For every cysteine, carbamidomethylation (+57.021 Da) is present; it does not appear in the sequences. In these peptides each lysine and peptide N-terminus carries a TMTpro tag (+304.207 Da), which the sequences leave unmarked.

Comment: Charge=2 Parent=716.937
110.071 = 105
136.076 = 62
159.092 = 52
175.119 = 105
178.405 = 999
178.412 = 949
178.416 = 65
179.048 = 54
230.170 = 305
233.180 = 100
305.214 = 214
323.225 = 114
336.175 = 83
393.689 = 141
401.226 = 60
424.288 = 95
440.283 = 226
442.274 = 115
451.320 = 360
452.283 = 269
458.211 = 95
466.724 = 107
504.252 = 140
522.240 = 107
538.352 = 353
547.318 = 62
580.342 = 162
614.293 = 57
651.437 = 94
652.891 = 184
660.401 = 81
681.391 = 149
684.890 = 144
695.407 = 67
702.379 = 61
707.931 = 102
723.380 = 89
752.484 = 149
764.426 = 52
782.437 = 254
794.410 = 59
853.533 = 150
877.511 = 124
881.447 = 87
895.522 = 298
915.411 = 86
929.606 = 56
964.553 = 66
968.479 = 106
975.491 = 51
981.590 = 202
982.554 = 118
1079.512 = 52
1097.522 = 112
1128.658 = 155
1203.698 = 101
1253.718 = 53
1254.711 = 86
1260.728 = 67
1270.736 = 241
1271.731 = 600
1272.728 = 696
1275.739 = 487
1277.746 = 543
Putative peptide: FQTTISK - 99%
Modified residues: only the fixed ones; Chemical formula: C53[13C]14H111N11[15N]4O18; Protein match: Proteasome activator complex subunit 2 (PSME2, Q9UL46); Protein's organism: Homo sapiens; Precursor neutral mass: 1431.859 Da; Residues whose order the peaks leave open: none
Peaks accounted for:
- intact tag, 305.214
- a1, 424.288
- y1, 451.320
- b1, 452.283
- y2, 538.352
- b2, 580.342
- y3, 651.437
- b3, 681.391
- p-H2O^2, 707.931
- y4, 752.484
- b4-H2O, 764.426
- b4, 782.437
- y5, 853.533
- b5-H2O, 877.511
- b5, 895.522
- y6, 981.590
- b6, 982.554

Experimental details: The sample comes from Homo sapiens. Recorded for this sample: strain: HCT116; material: cell lysate; extract: soluble fraction after 48-58 °C heat gradient; multiplexed treatments: water control, O-acetyl-ADP-ribose, ADP-ribose, nicotinamide, NAD, AMP (1 mM each). Peptides were generated by digestion with trypsin. Precursors were fragmented using HCD; instrument: Orbitrap Fusion Lumos.